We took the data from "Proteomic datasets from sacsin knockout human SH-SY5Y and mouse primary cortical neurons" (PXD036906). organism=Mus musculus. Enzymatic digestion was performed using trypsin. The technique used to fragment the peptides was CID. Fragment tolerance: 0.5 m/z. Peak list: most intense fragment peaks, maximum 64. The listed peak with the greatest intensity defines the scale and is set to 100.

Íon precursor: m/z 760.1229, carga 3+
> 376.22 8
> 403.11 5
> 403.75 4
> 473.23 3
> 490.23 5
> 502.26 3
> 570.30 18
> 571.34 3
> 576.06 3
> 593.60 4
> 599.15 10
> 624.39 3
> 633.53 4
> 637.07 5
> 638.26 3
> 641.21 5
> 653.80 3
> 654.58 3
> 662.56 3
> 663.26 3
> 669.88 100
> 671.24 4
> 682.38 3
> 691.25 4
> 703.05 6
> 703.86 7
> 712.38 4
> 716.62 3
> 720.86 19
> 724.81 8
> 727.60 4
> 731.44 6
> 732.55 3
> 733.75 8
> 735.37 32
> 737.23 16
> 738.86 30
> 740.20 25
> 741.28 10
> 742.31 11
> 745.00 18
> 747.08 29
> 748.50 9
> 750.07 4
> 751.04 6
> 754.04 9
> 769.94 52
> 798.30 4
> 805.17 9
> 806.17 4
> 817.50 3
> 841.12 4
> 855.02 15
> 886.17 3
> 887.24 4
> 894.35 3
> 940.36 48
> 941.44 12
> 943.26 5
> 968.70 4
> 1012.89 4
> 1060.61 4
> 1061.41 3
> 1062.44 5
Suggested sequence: [TMT6plex]-LQGILADLRDVDGLPPK[TMT6plex] (almost certain)
Modified residues: a TMT 6/10/11-plex tag on the N-terminus and a TMT 6/10/11-plex tag on K17
Elemental formula: C97[13C]8H178N24[15N]2O29
Calculated mass: 2277.3462 Da
Explained intensity: 49%
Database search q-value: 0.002
Fragment matches: 376.22 y1, 473.23 y2, 570.30 y3, 740.20 y5, 669.88 y10^2, 641.21 b4, 940.36 b7, 712.38 b11^2, 769.94 b12^2, 798.30 b13^2, 855.02 b14^2, 737.23 b5-NH3, 571.34 y3 13C, 741.28 y5 13C, 941.44 b7 13C